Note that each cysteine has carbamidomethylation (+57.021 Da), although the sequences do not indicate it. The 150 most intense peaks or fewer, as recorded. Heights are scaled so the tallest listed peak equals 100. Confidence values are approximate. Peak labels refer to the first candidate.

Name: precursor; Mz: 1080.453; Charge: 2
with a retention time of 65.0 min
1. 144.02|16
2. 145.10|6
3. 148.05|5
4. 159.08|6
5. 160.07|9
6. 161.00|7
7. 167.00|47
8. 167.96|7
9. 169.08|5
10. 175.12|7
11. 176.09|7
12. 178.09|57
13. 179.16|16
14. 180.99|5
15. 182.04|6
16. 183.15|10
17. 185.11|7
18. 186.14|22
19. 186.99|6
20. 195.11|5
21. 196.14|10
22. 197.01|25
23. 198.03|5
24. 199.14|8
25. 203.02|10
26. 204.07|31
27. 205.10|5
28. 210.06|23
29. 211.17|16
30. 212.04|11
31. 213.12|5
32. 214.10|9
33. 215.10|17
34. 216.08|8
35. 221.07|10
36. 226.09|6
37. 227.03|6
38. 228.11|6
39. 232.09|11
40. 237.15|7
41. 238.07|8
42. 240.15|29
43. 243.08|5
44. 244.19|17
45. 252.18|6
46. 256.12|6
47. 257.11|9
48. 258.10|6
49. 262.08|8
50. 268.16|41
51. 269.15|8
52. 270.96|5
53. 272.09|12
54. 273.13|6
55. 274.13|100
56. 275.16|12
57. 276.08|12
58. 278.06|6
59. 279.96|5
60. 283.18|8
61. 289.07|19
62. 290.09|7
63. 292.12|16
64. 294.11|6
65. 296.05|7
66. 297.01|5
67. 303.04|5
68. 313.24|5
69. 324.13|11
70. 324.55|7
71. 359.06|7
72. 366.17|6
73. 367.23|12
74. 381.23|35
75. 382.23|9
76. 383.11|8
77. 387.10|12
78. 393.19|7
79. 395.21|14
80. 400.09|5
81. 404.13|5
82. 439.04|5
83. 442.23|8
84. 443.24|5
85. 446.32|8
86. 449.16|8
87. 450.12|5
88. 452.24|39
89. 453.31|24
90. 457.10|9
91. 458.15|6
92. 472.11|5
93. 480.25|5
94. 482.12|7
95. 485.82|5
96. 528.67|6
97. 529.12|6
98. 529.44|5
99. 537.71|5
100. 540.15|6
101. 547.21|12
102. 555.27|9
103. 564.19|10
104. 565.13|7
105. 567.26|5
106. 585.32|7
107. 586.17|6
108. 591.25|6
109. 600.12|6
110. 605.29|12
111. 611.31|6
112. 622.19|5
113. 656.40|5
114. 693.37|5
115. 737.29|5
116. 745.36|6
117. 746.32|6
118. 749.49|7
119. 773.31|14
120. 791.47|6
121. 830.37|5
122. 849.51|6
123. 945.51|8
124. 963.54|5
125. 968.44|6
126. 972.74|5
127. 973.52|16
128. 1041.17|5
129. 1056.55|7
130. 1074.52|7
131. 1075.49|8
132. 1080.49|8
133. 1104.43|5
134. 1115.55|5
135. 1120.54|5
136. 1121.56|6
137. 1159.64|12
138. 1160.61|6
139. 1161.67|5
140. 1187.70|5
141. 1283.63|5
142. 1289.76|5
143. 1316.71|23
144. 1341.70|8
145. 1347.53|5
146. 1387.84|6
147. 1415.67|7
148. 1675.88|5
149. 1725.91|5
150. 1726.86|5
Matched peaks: y1 = 182.04, y3 = 457.10, y4 = 585.32, b3 = 446.32, b4 = 547.21, b6 = 773.31, b9 = 1074.52, b11 = 1316.71, b12 = 1415.67, y4-18 = 567.26, y10-17 = 1283.63, b9-18 = 1056.55, a2 = 289.07, a10 = 1159.64, b8 or y7 = 973.52
Best match: RCETPESLTLEVCQCDY
Probability correct: 90%
Modified residues: only the fixed ones
Elemental formula: C87H138N24O34S3
Calculated monoisotopic mass: 2158.8969 Da
Intensity explained: 10%
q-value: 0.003
Peptide ends: one end was not made by the enzyme
Order not shown by the fragments: R1-E3, P5-E6, S7-T9, L10-E11, C15-D16

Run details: Digestion enzyme: trypsin. Ions fragmented via HCD. Expect fragment mass errors of up to 0.5 m/z.